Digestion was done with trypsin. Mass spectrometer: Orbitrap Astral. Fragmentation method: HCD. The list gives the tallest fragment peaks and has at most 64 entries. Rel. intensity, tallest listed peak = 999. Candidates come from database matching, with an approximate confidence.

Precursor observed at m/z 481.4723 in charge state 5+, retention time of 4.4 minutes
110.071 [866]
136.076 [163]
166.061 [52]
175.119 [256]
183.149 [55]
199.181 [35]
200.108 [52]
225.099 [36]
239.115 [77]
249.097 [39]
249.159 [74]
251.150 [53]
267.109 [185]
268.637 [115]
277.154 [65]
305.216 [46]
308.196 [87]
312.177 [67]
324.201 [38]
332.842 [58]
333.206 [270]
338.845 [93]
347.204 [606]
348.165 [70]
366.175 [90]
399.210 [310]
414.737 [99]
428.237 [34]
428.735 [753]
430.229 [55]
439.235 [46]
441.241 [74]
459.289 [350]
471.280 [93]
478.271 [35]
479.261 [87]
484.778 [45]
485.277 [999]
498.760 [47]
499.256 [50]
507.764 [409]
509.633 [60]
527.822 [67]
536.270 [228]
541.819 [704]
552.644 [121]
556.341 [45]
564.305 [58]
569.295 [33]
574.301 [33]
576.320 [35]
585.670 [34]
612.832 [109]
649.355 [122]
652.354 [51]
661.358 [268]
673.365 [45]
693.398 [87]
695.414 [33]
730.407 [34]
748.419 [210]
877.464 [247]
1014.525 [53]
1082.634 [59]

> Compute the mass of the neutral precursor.
Evaluating 5 × (m/z − 1.00728) gives 2402.325 Da.

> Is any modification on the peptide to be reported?
Yes - a TMTpro tag on the N-terminus.

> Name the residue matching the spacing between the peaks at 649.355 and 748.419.
For a gap of 99.064, the match is valine (V), with residue mass 99.068.

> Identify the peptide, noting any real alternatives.
1. [TMTpro]-PGPHYLLPPIHEVIHSHR, almost certain, 99%

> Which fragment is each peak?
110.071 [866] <imm H>
136.076 [163] <imm Y>
166.061 [52] <unassigned>
175.119 [256] <y1>
183.149 [55] <unassigned>
199.181 [35] <unassigned>
200.108 [52] <y3++>
225.099 [36] <int(HS)>
239.115 [77] <int(HE-CO)>
249.097 [39] <int(HE-H2O)>
249.159 [74] <int(YL-CO)>
251.150 [53] <int(IH)>
267.109 [185] <int(HE)>
268.637 [115] <y4++>
277.154 [65] <int(YL)>
305.216 [46] <intact tag>
308.196 [87] <int(LPP)>
312.177 [67] <y2>
324.201 [38] <unassigned>
332.842 [58] <unassigned>
333.206 [270] <unassigned>
338.845 [93] <y8+++>
347.204 [606] <b4++>
348.165 [70] <int(HEV-H2O)>
366.175 [90] <int(HEV)>
399.210 [310] <y3>
414.737 [99] <unassigned>
428.237 [34] <unassigned>
428.735 [753] <b5++>
430.229 [55] <y7-H2O++>
439.235 [46] <y7++>
441.241 [74] <y11+++>
459.289 [350] <b2>
471.280 [93] <unassigned>
478.271 [35] <unassigned>
479.261 [87] <int(IHEV)>
484.778 [45] <unassigned>
485.277 [999] <b6++>
498.760 [47] <y8-H2O++>
499.256 [50] <y8-NH3++>
507.764 [409] <y8++>
509.633 [60] <b11+++>
527.822 [67] <unassigned>
536.270 [228] <y4>
541.819 [704] <b7++>
552.644 [121] <b12+++>
556.341 [45] <b3>
564.305 [58] <y9++>
569.295 [33] <unassigned>
574.301 [33] <int(PPIHE)>
576.320 [35] <unassigned>
585.670 [34] <b13+++>
612.832 [109] <y10++>
649.355 [122] <y5>
652.354 [51] <y11-H2O++>
661.358 [268] <y11++>
673.365 [45] <int(PPIHEV)>
693.398 [87] <b4>
695.414 [33] <b10++>
730.407 [34] <y6-H2O>
748.419 [210] <y6>
877.464 [247] <y7>
1014.525 [53] <y8>
1082.634 [59] <b7>

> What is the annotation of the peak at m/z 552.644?
Peak m/z 552.644 -> b12+++: the first 12 residues (PGPHYLLPPIHE), charge 3+.

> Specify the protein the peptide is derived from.
Hyaluronan and proteoglycan link protein 2 (HAPLN2, Q9GZV7), residues 32 to 49.